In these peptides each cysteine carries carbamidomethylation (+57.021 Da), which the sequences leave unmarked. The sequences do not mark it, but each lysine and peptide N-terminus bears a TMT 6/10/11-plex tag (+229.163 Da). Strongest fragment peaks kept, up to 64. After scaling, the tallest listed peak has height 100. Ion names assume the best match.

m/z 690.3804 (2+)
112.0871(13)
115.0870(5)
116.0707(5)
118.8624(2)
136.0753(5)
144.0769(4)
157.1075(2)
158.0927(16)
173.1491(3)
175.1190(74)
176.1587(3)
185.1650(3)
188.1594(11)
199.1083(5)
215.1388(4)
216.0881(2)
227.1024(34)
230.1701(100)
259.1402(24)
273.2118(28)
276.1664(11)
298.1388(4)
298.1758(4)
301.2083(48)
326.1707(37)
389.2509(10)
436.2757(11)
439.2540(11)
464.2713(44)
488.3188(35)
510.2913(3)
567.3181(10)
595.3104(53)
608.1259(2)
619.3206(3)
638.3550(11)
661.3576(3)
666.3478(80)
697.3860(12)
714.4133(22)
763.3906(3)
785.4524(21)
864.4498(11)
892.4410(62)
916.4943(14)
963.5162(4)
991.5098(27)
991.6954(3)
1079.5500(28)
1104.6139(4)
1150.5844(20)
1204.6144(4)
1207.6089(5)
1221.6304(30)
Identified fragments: y1 +R at 175.12, y2 +T at 276.17, y3 +I at 389.25, y4 +V at 488.32, y6 +PE at 714.41, y7 +A at 785.45, y8 +M at 916.49, y9 +Y at 1079.55, b1 +A at 301.21, b2 +Y at 464.27, b3 +M at 595.31, b4 +A at 666.35, b6 +PE at 892.44, b7 +V at 991.51, y1-H2O at 157.11, y1-NH3 at 158.09, y2-NH3 at 259.14, y6-NH3 at 697.39, a1 at 273.21, a2 at 436.28, a3 at 567.32, a4 at 638.36, a6 at 864.45, a7 at 963.52, int PE-CO at 199.11, int IT at 215.14, int PE at 227.10, int APE at 298.14, int PEV at 326.17, int PEVI at 439.25, immonium R-NH3 at 112.09, immonium Y at 136.08, whole tag at 230.17
Candidate sequences:
  AYMAPEVITR	0.99
PTMs: only the fixed ones
Chemical formula: C59[13C]4H103N14[15N]O17S
Calculated mass: 1378.7482 Da
Matched intensity: 88%
Protein: Mitogen-activated protein kinase kinase kinase 4 (MAP3K4, Q9Y6R4)
Location: 1507-1516
Organism: Homo sapiens
Precursor neutral mass: 1378.746 Da
Specificity: one end was not made by the enzyme

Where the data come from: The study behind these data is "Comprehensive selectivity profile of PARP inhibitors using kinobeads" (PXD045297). Material from Homo sapiens was analysed. Enzyme: trypsin.